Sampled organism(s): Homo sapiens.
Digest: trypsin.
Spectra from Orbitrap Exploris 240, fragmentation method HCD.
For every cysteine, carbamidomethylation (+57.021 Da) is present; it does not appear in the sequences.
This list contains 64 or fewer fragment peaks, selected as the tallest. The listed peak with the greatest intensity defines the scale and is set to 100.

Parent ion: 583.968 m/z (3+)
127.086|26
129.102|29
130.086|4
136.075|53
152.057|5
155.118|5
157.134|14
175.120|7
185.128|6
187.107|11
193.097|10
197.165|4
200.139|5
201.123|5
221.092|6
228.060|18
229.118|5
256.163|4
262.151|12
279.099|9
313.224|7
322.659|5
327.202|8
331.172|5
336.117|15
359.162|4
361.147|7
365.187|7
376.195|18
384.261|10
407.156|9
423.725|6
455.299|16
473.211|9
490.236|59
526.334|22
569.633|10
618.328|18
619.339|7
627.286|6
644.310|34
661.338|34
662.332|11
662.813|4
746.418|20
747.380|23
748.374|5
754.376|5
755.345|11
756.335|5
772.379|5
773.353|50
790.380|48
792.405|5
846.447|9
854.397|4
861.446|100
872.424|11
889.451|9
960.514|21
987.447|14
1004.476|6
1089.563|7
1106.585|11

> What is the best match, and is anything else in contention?
  KALAAAGYDVEK(carb)NNSR (90%)

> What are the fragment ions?
861.446: b9+ | 490.236: y4+ | 136.075: Y immonium | 773.353: y6-NH3+ | 790.380: y6+ | 661.338: y5+ | 644.310: y5-NH3+ | 526.334: b6+ | 960.514: b10+ | 746.418: b8+ | 376.195: y3+ | 455.299: b5+ | 336.117: GYD internal | 157.134: AL-CO internal | 987.447: y8-NH3+ | 262.151: y2+ | 872.424: y7-NH3+ | 384.261: b4+ | 193.097: GY-CO internal | 407.156: AGYD internal | 889.451: y7+ | 473.211: y4-NH3+ | 279.099: YD internal | 327.202: ALAA internal | 313.224: b3+ | 1089.563: b11+ | 175.120: y1+ | 221.092: GY internal | 185.128: AL internal | 1004.476: y8+ | 772.379: y6-H2O+ | 331.172: y5++ | 201.123: VE-CO internal | 200.139: b2+ | 322.659: y5-NH3++ | 229.118: VE internal | 359.162: y3-NH3+ | 256.163: ALA internal